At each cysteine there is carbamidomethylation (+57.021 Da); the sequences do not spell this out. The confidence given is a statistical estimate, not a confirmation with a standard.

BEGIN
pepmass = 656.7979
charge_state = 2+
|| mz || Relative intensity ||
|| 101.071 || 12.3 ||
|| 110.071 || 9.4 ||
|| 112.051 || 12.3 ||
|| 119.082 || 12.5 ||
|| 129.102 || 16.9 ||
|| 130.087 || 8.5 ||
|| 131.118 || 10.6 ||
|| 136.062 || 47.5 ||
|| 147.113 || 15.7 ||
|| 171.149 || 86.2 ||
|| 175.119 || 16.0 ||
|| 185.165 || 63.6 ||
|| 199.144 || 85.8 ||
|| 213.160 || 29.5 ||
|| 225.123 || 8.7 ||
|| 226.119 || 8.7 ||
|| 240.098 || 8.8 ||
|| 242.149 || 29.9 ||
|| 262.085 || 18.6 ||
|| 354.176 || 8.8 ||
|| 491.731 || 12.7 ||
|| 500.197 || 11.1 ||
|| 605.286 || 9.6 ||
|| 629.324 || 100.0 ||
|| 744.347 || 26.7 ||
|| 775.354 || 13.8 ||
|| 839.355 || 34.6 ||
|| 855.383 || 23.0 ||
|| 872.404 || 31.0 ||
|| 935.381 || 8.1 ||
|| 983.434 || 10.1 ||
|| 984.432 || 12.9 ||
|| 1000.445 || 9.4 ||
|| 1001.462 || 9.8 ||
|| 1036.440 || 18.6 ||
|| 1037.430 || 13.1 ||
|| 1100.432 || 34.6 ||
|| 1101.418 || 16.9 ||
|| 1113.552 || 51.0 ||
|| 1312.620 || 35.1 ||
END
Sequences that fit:
* LVTCSM[Oxidation]DDTVR - 99%
Modifications: oxidation on M6; Formula: C51H89N15O21S2; Calculated mass: 1311.5799 Da; Precursor error: +1.0 ppm; Matched intensity: 24%; Backbone bonds with an ion: 5 of 10; Protein: WD repeat domain 1 (wdr1, Q7ZVQ3); Organism: Danio rerio; Residues the ladder does not order: L1-V2, S5-M6, D7-V10
Fragment annotation:
y(1)+ 175.119
a(2)+ 185.165
b(2)+ 213.160
y(8)++ 500.197
y(5)+ 605.286
y(7)-CH4SO+ 775.354
y(7)+ 839.355
y(8)-CH4SO+ 935.381
y(9)-CH4SO+ 1036.440
y(9)+ 1100.432

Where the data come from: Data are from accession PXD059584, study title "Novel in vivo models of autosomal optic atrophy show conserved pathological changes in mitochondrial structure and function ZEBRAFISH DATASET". Origin (species): Danio rerio. Sample details: material: larval heads. Enzymatic digestion was performed using trypsin. The instrument was Q Exactive. Where isotope peaks gave a fragment's charge, it was converted to its singly charged m/z.